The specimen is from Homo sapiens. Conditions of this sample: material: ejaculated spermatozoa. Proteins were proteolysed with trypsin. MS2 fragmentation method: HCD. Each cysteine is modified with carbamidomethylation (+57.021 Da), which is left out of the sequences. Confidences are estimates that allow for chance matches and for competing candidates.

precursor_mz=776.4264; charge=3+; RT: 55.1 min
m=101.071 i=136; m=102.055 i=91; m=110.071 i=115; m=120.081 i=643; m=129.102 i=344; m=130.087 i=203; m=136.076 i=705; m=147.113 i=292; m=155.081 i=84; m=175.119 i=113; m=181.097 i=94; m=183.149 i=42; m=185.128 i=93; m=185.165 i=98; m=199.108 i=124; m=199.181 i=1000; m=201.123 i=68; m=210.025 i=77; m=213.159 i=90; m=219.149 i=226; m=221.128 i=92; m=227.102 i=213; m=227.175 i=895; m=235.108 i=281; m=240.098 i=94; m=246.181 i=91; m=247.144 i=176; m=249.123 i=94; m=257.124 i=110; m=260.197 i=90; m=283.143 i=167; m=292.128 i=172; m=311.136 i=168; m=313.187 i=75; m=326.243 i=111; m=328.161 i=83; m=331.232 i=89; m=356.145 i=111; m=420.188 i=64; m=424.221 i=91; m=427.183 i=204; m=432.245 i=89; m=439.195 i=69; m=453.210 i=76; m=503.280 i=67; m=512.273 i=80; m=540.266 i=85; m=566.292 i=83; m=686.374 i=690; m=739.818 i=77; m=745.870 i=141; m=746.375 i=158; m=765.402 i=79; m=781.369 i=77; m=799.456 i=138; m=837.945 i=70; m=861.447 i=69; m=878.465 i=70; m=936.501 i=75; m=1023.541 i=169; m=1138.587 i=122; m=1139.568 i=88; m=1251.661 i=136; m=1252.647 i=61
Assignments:
101.07,imm(Q)
102.06,imm(E)
110.07,imm(H)
120.08,imm(F)
129.10,y1-H2O
130.09,y1-NH3
136.08,imm(Y)
147.11,y1
185.13,AL internal
185.17,LV-CO internal
199.11,PE-CO internal
199.18,a2
213.16,LV internal
219.15,VF-CO internal
227.10,PE internal
227.18,b2
247.14,VF internal
257.12,QQ internal
260.20,y2
283.14,FY-CO internal
292.13,YQ internal
311.14,FY internal
313.19,QAL internal
326.24,b3
328.16,QQA internal
331.23,y3
356.15,PEE internal
420.19,YQQ internal
427.18,PEEA internal
439.20,FYQ internal
453.21,LDSH internal
503.28,y9-H2O++
512.27,y9++
540.27,PEEAL internal
686.37,y6
799.46,y7
837.95,y15-NH3++
936.50,y8
1023.54,y9
1138.59,y10
1251.66,y11
Matches:
#1 LLVFYQQALLDSHLPEEALK, very strong, 99%
PTMs: none
Error: +0.0 ppm
Intensity explained: 80%
Cleavages seen: 11 of 19
Protein's organism: Homo sapiens
Observed mass: 2326.257 Da